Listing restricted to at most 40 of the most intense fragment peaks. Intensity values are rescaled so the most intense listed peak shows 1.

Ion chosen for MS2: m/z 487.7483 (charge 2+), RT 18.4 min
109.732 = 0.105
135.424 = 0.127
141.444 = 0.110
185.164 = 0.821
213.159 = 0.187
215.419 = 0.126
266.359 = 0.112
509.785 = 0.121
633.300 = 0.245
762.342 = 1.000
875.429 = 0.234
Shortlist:
  VLENAEGSR | 90%
Calculated monoisotopic mass: 973.4829 Da | Bond coverage: 3 of 8 | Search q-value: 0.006 | Source protein: HSP70-2 (RvY_04263-1, A0A1D1UUL7) | Organism: Ramazzottius varieornatus | Order taken from the database: N4-R9
What each peak is: 762.342 = y7, 185.164 = a2, 633.300 = y6, 875.429 = y8, 213.159 = b2

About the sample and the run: The study's record names Ramazzottius varieornatus and Hypsibius exemplaris. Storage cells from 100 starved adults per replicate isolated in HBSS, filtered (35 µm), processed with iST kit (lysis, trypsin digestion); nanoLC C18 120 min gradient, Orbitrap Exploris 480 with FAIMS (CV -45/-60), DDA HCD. Sample details: material: storage cells; treatment: starved 48 h. Protease: trypsin. Acquired on Orbitrap Exploris 480 with HCD.